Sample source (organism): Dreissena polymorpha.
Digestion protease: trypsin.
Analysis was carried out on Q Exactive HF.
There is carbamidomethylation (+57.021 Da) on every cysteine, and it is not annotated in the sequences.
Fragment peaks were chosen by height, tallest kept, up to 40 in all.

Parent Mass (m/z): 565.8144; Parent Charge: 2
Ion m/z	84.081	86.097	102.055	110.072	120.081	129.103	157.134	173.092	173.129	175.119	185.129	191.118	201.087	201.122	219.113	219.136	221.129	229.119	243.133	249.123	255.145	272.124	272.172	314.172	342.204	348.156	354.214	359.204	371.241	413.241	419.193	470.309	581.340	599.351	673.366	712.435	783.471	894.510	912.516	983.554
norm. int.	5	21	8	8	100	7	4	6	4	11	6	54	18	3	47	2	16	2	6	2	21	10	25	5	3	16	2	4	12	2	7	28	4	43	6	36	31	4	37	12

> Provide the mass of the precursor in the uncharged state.
Take the m/z, subtract 1.00728, multiply what remains by 2, and you get 1129.614 Da.

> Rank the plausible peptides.
FAEALEVVPR 99%

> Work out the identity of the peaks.
immonium L/I 86.10, immonium E 102.06, immonium F 120.08, int AL-CO 157.13, int AE-CO 173.09, y1 175.12, int AL 185.13, a2 191.12, int AE 201.09, int EV-CO 201.12, b2 219.11, int EV 229.12, int LE 243.13, y2-NH3 255.15, int AEA 272.12, y2 272.17, int EAL 314.17, int LEV 342.20, b3 348.16, y3-NH3 354.21, y3 371.24, int ALEV 413.24, b4 419.19, y4 470.31, y5-H2O 581.34, y5 599.35, y6 712.44, y7 783.47, y8-H2O 894.51, y8 912.52, y9 983.55

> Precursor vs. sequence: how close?
Expected m/z 565.8139; deviation +1.0 ppm.

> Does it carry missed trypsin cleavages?
None were missed.

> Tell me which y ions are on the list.
y1, y2, y3, y4, y5, y6, y7, y8 and y9.

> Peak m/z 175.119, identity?
Identity of m/z 175.119: y1 - the last residue (R), charge 1+.